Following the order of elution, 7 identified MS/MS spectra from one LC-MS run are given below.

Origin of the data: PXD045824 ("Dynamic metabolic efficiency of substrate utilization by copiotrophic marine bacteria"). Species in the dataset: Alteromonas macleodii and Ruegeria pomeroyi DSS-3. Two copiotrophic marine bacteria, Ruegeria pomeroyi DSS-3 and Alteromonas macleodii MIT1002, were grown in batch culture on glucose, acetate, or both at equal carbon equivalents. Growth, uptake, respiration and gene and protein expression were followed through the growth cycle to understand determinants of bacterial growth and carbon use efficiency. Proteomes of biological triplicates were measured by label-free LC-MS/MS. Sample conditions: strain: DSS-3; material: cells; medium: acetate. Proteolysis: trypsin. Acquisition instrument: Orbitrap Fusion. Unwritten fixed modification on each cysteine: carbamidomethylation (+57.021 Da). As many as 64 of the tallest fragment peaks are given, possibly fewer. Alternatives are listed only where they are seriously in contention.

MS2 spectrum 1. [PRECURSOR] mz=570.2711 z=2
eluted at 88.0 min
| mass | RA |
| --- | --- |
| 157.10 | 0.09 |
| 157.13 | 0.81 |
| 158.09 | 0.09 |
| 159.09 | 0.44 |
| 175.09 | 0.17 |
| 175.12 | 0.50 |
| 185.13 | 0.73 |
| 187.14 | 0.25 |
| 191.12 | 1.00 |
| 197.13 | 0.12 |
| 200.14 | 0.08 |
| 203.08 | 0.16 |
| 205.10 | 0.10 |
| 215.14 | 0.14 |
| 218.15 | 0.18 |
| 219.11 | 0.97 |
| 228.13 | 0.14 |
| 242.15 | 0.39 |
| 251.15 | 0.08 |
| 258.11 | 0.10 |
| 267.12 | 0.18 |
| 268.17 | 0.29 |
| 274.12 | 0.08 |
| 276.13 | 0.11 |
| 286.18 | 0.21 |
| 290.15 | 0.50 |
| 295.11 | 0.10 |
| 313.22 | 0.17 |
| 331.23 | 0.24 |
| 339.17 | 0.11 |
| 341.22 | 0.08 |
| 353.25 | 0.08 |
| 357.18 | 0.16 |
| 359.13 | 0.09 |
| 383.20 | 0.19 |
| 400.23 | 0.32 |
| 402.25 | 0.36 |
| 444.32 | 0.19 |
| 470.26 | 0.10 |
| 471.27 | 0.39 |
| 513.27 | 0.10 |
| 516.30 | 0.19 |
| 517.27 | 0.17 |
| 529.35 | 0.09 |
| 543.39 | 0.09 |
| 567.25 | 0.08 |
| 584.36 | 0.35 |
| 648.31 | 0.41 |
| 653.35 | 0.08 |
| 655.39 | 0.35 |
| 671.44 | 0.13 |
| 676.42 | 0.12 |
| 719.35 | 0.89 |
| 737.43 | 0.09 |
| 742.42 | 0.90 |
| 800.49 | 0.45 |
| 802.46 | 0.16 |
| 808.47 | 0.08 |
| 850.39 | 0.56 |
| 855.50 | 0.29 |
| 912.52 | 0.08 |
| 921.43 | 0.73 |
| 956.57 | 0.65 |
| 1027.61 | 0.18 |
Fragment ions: 175.12 [y1 +R]; 402.25 [y3 +NL]; 517.27 [y4 +D]; 648.31 [y5 +M]; 719.35 [y6 +A]; 850.39 [y7 +M]; 921.43 [y8 +A]; 219.11 [b2 +AF]; 290.15 [b3 +A]; 158.09 [y1-NH3]; 191.12 [a2]; 274.12 [internal-AMA]
Likeliest peptide: AFAMAMDNLR (confidence 99%)
Calculated monoisotopic mass: 1138.5263 Da; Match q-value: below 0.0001; From protein: PAN domain protein (SPO0133, Q5LWT4); Protein's organism: Ruegeria pomeroyi; Order taken from the database: A1-F2, N8-L9
Likely also present: LAGVEQVILAK [z=2] - 185.13 [b2]; 218.15 [y2]; 242.15 [b3]; 331.23 [y3]; 341.22 [b4]; 444.32 [y4]; 470.26 [b5]; 543.39 [y5]; 671.44 [y6]; 800.49 [y7]; 1027.61 [y10]

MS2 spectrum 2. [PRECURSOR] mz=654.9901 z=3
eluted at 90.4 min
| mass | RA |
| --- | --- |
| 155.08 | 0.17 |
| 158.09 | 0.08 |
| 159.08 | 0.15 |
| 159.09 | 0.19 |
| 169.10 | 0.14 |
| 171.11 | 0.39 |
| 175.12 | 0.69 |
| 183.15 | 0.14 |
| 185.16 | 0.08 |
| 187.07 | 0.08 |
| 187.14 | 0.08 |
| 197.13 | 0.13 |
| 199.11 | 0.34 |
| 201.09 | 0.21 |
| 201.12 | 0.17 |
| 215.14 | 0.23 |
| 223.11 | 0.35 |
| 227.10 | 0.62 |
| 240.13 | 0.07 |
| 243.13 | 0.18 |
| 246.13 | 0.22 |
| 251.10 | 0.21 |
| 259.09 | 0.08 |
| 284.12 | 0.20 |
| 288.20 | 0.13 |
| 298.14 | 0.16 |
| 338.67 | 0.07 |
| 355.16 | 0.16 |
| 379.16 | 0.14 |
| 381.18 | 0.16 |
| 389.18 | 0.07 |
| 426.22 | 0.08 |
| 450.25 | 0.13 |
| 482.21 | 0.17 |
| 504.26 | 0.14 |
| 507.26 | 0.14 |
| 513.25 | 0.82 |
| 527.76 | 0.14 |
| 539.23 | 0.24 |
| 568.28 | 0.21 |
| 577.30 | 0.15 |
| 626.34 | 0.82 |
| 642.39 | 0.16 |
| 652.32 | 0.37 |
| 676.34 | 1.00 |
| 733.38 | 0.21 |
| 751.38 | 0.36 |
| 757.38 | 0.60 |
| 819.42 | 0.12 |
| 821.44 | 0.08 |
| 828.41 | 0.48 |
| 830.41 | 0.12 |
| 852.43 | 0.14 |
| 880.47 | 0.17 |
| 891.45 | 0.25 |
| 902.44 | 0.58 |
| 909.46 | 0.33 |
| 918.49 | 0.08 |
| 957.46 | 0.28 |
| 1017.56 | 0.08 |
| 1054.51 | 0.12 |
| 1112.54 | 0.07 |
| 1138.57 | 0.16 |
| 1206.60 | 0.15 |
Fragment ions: 175.12 [y1 +R]; 426.22 [y3 +NH]; 513.25 [y4 +S]; 626.34 [y5 +L]; 757.38 [y6 +M]; 828.41 [y7 +A]; 957.46 [y8 +E]; 1054.51 [y9 +P]; 527.76 [y9 2+]; 159.08 [b2 +TG]; 482.21 [b4 +WH]; 539.23 [b5 +G]; 652.32 [b6 +I]; 751.38 [b7 +V]; 852.43 [b8 +T]; 909.46 [b9 +G]; 568.28 [b11 2+ +PE]; 1206.60 [b12 +A]; 158.09 [y1-NH3]; 733.38 [b7-H2O]; 891.45 [b9-H2O]; 155.08 [internal-GP]; 171.11 [internal-GI]; 199.11 [internal-PE-CO]; 201.09 [internal-EA]; 201.12 [internal-VT]; 227.10 [internal-PE]; 284.12 [internal-GPE]; 298.14 [internal-PEA]; 355.16 [internal-GPEA]; 159.09 [imm. W]
Likeliest peptide: TGWHGIVTGPEAMLSNHR (confidence 99%)
Calculated monoisotopic mass: 1961.9530 Da; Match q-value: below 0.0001; From protein: Serine protease (SPO2645, Q5LQ51); Protein's organism: Ruegeria pomeroyi; Order taken from the database: T1-G2, W3-H4, N16-H17

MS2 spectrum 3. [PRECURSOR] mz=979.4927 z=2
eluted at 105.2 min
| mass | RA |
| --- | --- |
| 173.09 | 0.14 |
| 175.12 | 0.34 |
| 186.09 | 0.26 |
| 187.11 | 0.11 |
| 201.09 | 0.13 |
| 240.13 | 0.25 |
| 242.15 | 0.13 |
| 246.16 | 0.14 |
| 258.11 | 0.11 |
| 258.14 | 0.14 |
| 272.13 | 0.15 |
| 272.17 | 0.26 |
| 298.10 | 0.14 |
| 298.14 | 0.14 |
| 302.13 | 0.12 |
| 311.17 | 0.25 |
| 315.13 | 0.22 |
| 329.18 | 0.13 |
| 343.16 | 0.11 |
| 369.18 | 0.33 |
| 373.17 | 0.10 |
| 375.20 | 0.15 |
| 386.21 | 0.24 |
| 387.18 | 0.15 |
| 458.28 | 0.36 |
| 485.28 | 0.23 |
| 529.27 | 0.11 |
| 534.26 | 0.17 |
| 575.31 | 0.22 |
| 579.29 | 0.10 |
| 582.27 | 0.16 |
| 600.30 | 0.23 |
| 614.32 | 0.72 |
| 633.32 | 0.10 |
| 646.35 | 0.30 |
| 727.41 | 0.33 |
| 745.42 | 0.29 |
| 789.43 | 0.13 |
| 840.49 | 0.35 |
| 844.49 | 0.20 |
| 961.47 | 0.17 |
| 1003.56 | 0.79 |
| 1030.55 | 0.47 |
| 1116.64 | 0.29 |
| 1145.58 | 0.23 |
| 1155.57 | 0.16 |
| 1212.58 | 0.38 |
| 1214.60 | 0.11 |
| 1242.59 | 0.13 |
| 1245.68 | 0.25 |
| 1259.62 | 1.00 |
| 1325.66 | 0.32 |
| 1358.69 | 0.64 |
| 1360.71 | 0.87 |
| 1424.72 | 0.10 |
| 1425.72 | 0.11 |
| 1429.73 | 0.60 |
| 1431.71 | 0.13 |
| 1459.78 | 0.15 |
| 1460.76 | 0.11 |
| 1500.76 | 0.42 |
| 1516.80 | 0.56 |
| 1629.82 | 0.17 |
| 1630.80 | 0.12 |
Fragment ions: 175.12 [y1 +R]; 375.20 [y3 +AE]; 575.31 [y5 +SL]; 646.35 [y6 +A]; 745.42 [y7 +V]; 844.49 [y8 +V]; 1030.55 [y10 +GE]; 1145.58 [y11 +D]; 1259.62 [y12 +N]; 1358.69 [y13 +V]; 1429.73 [y14 +A]; 1500.76 [y15 +A]; 1629.82 [y16 +E]; 258.14 [b3 +GVT]; 329.18 [b4 +A]; 529.27 [b6 +EA]; 600.30 [b7 +A]; 727.41 [y7-H2O]; 1242.59 [y12-NH3]; 240.13 [b3-H2O]; 311.17 [b4-H2O]; 173.09 [internal-TA]; 201.09 [internal-AE]; 242.15 [internal-AAV]; 272.13 [internal-AEA]; 302.13 [internal-TAE]; 343.16 [internal-AEAA]; 373.17 [internal-TAEA]
Likeliest peptide: GVTAEAAVNDGEVVASLAER (confidence 99%)
Calculated monoisotopic mass: 1956.9752 Da; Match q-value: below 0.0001; From protein: DNA-directed RNA polymerase subunit beta' (rpoC, Q5LMQ6); Protein's organism: Ruegeria pomeroyi; Order taken from the database: G1-T3, G11-E12, S16-L17, A18-E19
Likely also present: DVTAFVLGGHGDTMVPSVR [z=2] - 387.18 [b4]; 458.28 [y4]; 534.26 [b5]; 633.32 [b6]; 789.43 [y7]; 1212.58 [y12]; 1325.66 [y13]; 1424.72 [y14]

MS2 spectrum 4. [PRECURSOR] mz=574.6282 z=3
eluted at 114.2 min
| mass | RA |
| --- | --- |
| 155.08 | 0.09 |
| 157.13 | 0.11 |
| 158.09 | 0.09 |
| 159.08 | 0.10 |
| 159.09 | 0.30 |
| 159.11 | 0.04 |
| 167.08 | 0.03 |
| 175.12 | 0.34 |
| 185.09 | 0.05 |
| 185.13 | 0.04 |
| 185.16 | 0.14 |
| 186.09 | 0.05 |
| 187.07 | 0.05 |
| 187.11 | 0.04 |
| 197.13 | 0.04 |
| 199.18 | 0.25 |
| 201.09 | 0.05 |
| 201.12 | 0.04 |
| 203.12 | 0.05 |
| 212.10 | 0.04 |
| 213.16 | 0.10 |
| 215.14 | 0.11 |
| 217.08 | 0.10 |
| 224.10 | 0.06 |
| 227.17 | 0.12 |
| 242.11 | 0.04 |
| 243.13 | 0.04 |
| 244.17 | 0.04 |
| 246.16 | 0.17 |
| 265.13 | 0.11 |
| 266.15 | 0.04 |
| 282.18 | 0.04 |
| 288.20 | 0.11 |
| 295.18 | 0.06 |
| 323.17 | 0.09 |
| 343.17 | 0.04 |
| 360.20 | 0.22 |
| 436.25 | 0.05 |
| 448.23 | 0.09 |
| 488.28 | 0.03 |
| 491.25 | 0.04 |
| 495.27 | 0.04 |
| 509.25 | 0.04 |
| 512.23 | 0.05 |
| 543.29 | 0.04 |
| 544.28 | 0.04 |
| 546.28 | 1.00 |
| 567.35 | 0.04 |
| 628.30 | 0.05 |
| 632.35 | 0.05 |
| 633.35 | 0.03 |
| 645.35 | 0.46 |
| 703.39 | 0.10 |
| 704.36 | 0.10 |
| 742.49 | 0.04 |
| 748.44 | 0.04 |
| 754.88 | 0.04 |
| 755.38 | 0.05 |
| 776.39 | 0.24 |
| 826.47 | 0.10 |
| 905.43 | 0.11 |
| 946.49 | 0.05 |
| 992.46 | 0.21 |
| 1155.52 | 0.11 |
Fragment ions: 175.12 [y1 +R]; 246.16 [y2 +A]; 360.20 [y3 +N]; 546.28 [y4 +W]; 645.35 [y5 +V]; 323.17 [y5 2+]; 776.39 [y6 +M]; 905.43 [y7 +E]; 992.46 [y8 +S]; 1155.52 [y9 +Y]; 227.17 [b2 +IL]; 567.35 [b6]; 946.49 [b9 +YSE]; 158.09 [y1-NH3]; 343.17 [y3-NH3]; 265.13 [y4-NH3 2+]; 199.18 [a2]; 155.08 [internal-GP]; 159.11 [internal-SV-CO]; 167.08 [internal-PS-H2O]; 185.09 [internal-PS]; 186.09 [internal-NA]; 187.11 [internal-SV]; 217.08 [internal-SE]; 224.10 [internal-GPS-H2O]; 242.11 [internal-GPS]; 159.09 [imm. W]
Likeliest peptide: ILGPSVYSEMVWNAR (confidence 99%)
Calculated monoisotopic mass: 1720.8607 Da; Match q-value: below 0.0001; From protein: ATPase MipZ (SPO0689, Q5LVL1); Protein's organism: Ruegeria pomeroyi; Order taken from the database: G3-V6

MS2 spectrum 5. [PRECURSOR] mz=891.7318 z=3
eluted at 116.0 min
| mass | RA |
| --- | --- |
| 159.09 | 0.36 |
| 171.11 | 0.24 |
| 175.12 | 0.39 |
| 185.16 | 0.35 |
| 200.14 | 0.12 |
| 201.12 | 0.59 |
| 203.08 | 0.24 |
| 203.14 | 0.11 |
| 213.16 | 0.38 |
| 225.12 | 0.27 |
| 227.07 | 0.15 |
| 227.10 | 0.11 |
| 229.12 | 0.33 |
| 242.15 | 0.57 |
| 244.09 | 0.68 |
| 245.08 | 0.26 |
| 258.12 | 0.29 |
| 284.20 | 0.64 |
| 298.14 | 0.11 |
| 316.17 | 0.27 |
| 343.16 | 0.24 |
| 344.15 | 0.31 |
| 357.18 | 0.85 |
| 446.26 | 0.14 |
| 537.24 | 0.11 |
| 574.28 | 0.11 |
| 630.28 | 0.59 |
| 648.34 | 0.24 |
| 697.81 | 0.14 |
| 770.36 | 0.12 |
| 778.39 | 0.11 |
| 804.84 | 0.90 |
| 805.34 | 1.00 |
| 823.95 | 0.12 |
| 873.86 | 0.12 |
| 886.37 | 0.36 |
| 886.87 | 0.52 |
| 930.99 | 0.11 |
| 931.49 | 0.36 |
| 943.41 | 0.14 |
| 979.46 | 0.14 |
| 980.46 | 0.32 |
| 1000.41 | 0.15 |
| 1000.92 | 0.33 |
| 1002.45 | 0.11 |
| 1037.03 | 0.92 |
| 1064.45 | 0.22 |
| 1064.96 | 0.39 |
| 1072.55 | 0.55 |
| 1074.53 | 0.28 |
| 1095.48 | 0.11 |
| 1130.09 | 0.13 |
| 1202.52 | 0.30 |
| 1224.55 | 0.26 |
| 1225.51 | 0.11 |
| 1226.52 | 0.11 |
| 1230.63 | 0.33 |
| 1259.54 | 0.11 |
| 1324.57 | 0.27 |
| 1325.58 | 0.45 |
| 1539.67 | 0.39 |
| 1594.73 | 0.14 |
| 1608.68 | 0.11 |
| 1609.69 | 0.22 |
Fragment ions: 203.14 [y2 +IA]; 770.36 [b6]; 1002.45 [b8 +MT]; 537.24 [b9 2+ +A]; 1202.52 [b10 +E]; 1259.54 [b11 +G]; 630.28 [b11 2+]; 1608.68 [b14 +YAD]; 804.84 [b14 2+]; 886.37 [b15 2+ +Y]; 1000.41 [b17 2+ +LD]; 1064.45 [b18 2+ +Q]; 805.34 [b14 2+ 13C]; 886.87 [b15 2+ 13C]; 1000.92 [b17 2+ 13C]; 1064.96 [b18 2+ 13C]
Likeliest peptide: FVHRDDMTAEGYADYLDQVEDIA (confidence 90%)
Calculated monoisotopic mass: 2672.1701 Da; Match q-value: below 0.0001; From protein: Peptide methionine sulfoxide reductase MsrB (msrB, Q5LM23); Protein's organism: Ruegeria pomeroyi; Order taken from the database: F1-D6, M7-T8, Y12-D14, L16-D17, V19-D21, I22-A23

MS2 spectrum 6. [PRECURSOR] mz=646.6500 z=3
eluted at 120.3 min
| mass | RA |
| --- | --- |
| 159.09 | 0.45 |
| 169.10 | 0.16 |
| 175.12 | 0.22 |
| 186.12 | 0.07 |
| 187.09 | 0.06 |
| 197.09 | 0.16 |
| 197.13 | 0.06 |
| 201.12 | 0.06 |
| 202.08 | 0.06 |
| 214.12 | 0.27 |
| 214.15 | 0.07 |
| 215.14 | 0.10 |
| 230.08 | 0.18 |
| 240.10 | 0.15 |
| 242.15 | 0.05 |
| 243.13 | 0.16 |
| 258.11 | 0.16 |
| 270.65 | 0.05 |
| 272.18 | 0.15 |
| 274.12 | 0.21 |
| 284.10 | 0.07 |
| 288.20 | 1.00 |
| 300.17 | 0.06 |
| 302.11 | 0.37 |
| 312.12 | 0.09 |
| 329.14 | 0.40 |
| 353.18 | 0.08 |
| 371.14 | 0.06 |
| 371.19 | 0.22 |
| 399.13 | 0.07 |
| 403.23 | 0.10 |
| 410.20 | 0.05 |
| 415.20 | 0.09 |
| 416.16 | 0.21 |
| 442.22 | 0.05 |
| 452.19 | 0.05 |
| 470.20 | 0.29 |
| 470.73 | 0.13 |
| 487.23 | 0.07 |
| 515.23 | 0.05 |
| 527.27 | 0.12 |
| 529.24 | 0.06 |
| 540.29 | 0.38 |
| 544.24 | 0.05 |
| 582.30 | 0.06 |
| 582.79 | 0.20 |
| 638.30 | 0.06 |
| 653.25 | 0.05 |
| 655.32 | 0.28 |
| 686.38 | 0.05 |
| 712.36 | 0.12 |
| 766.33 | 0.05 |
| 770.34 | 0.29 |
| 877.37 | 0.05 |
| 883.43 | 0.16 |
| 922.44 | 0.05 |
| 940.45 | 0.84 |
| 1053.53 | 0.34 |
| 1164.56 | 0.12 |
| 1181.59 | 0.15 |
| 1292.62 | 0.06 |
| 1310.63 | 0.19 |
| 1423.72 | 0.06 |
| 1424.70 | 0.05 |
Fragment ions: 175.12 [y1 +R]; 288.20 [y2 +L]; 403.23 [y3 +D]; 540.29 [y4 +H]; 270.65 [y4 2+]; 655.32 [y5 +D]; 770.34 [y6 +D]; 883.43 [y7 +L]; 442.22 [y7 2+]; 940.45 [y8 +G]; 470.73 [y8 2+]; 1053.53 [y9 +L]; 527.27 [y9 2+]; 1181.59 [y10 +Q]; 1310.63 [y11 +E]; 1423.72 [y12 +L]; 712.36 [y12 2+]; 214.12 [b2 +VN]; 329.14 [b3 +D]; 515.23 [b4 +W]; 922.44 [y8-H2O]; 1164.56 [y10-NH3]; 582.30 [y10-H2O 2+]; 582.79 [y10-NH3 2+]; 1292.62 [y11-H2O]; 197.09 [b2-NH3]; 312.12 [b3-NH3]; 186.12 [a2]; 487.23 [a4]; 202.08 [internal-ND-CO]; 215.14 [internal-LE-CO]; 230.08 [internal-ND]; 240.10 [internal-EQ-H2O]; 242.15 [internal-QL]; 243.13 [internal-LE]; 258.11 [internal-EQ]; 272.18 [internal-WL-CO]; 274.12 [internal-DW-CO]; 300.17 [internal-WL]; 302.11 [internal-DW]; 353.18 [internal-LEQ-H2O]; 371.19 [internal-LEQ]; 415.20 [internal-DWL]; 416.16 [internal-NDW]; 529.24 [internal-NDWL]; 159.09 [imm. W]
Likeliest peptide: VNDWLEQLGLDDHDLR (confidence 99%)
Calculated monoisotopic mass: 1936.9279 Da; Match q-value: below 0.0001; From protein: L-asparaginase, thermolabile family (SPO3349, Q5LN63); Protein's organism: Ruegeria pomeroyi; Order taken from the database: V1-N2

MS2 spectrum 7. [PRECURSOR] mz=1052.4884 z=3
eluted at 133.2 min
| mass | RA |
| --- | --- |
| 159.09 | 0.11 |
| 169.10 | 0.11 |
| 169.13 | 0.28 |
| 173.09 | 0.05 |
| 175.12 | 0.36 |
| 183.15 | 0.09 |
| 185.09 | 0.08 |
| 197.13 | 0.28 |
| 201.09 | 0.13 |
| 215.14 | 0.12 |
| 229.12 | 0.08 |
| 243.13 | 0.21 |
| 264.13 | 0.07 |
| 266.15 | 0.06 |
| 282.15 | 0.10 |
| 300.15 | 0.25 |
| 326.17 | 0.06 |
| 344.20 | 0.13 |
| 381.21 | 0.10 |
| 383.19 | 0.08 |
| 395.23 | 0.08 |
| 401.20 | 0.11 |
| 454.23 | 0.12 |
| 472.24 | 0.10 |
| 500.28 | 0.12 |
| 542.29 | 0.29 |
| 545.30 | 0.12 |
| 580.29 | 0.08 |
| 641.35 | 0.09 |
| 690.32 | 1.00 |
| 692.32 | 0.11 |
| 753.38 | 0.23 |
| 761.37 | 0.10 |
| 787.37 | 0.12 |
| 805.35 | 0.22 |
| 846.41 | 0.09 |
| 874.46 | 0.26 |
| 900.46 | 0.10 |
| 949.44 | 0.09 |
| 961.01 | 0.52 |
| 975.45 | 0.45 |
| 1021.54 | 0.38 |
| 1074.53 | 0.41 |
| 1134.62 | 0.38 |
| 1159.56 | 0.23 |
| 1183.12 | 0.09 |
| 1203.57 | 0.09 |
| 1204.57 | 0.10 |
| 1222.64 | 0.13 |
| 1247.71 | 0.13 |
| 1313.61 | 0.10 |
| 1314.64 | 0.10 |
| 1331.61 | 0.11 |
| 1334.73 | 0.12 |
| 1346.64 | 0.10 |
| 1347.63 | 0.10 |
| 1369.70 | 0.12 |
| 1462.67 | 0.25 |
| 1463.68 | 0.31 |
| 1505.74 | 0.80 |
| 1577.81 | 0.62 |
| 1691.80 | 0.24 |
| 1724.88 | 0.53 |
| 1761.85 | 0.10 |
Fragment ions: 175.12 [y1 +R]; 1222.64 [y10]; 1505.74 [y13 +PAD]; 753.38 [y13 2+]; 846.41 [y14 2+ +W]; 300.15 [b3 +ADL]; 401.20 [b4 +T]; 472.24 [b5 +A]; 1203.57 [y20-H2O 2+]; 282.15 [b3-H2O]; 383.19 [b4-H2O]; 454.23 [b5-H2O]; 159.09 [imm. W]
Likeliest peptide: ADLTALM[Oxidation]TDSQDWWPADYGHYGPLFIR (confidence 90%)
Calculated monoisotopic mass: 3154.4495 Da; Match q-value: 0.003; From protein: Catalase-peroxidase (katG, Q5LLG6); Protein's organism: Ruegeria pomeroyi; Order taken from the database: A1-L3, L6-W13, P15-D17, Y18-I26